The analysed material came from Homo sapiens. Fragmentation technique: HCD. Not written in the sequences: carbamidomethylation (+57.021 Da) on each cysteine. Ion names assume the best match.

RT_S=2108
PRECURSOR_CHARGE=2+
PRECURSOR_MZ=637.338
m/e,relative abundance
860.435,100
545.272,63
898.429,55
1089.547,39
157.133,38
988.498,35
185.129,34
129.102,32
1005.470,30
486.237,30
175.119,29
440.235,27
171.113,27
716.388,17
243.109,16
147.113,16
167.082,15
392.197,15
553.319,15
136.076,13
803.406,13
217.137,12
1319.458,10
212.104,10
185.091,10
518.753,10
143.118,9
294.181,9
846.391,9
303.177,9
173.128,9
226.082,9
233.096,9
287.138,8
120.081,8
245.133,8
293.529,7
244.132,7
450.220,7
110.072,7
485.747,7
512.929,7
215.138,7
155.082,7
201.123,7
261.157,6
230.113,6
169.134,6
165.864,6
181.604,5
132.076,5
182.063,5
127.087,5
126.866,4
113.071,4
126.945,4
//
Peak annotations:
* 175.119 = y1
* 303.177 = y2
* 440.235 = y3
* 553.319 = y4
* 716.388 = y5
* 803.406 = y6
* 860.435 = y7
* 988.498 = y8
* 1089.547 = y9
* 545.272 = y9(2+)
* 185.129 = b2
* 485.747 = y8-18(2+)
* 486.237 = y8-17(2+)
* 157.133 = a2
* 212.104 = int TQ-18
* 215.138 = int LT
* 230.113 = int TQ
* 110.072 = Imm-H
* 136.076 = Imm-Y
Suggested sequence: ALTQGSYLHQR (very strong, 99%)
Modifications: none
Elemental formula: C55H88N18O17
Bonds covered: 9 of 10
From protein: Telomere length regulation protein TEL2 homolog (TELO2, Q9Y4R8)
Precursor neutral mass: 1272.661 Da